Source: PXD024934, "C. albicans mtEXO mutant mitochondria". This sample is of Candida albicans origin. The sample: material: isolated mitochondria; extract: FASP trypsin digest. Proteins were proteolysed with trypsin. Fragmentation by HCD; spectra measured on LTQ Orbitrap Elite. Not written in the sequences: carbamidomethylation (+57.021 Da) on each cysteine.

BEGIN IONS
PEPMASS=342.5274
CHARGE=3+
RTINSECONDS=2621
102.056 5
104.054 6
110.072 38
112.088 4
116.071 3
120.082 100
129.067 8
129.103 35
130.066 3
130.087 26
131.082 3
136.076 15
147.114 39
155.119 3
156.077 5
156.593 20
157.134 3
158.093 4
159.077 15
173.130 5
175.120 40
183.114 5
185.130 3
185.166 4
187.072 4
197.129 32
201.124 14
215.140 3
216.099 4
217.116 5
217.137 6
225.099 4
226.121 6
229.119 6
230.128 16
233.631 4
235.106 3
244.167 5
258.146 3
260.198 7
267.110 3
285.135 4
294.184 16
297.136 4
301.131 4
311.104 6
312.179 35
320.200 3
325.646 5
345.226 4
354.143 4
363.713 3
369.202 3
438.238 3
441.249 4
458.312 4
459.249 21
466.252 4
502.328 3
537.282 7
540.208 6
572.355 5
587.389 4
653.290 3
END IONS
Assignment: LDASHELLK (almost certain)
Molecular formula: C45H76N12O15
Calculated mass: 1024.5553 Da
Bond coverage: 7 of 8
Protein's organism: Candida albicans
Order not shown by the fragments: L1-D2
Ion assignments: 147.114 -> y(1); 260.198 -> y(2); 502.328 -> y(4); 320.200 -> y(5)²⁺; 363.713 -> y(6)²⁺; 229.119 -> b(2); 653.290 -> b(6); 129.103 -> y(1)-H2O; 130.087 -> y(1)-NH3; 201.124 -> a(2); 354.143 -> internal SHE; 102.056 -> Imm-E; 110.072 -> Imm-H